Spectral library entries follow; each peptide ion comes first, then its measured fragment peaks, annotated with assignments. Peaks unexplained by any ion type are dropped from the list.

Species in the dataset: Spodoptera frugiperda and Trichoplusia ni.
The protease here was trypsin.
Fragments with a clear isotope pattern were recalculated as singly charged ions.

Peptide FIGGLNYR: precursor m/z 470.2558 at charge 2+
120.081 87 imm F
136.076 3 imm Y
158.092 4 y1-17
171.113 2 internal-IG
175.119 13 y1
228.134 5 internal-LN
233.165 54 a2
321.155 5 y2-17
338.181 2 y2
342.177 2 internal-GGLN
435.199 4 y3-17
452.225 2 y3
622.331 6 y5
662.326 4 y6-17
679.351 100 y6
792.435 10 y7
Match confidence: 0.99